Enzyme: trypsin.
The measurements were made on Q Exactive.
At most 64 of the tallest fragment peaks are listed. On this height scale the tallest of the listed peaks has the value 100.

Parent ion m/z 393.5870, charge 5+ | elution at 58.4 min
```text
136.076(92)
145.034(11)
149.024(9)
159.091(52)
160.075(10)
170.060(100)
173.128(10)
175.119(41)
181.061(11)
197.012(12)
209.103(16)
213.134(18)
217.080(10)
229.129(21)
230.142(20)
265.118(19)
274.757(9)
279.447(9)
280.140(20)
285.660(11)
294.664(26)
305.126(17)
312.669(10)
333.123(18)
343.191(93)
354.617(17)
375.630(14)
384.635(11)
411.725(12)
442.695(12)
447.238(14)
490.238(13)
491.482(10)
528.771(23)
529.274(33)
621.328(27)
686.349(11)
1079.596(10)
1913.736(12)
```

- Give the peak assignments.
  136.076 is immonium Y, 159.091 is immonium W, 175.119 is y1, 209.103 is internal AH, 229.129 is y6(3+), 230.142 is y4(2+), 285.660 is y5-H2O(2+), 294.664 is y5(2+), 343.191 is y6(2+), 447.238 is y8(2+), 528.771 is y9(2+), 621.328 is y11(2+)

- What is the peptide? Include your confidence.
  WYEDEGKYAHPEAGRR, 0.99

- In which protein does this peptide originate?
  Large ribosomal subunit protein uL15/eL18 domain-containing protein (C3747_6g693, A0A2V2XHS9, Trypanosoma cruzi), residues 301 to 316 (other genes whose proteins hold it: 3).

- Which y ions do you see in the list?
  y1, y4, y5, y6, y8, y9 and y11.

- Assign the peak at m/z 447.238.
  Peak m/z 447.238 -> y8(2+): the last 8 residues (AHPEAGRR), charge 2+.

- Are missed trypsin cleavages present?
  The chain stayed uncut after K7 and R15, which makes 2.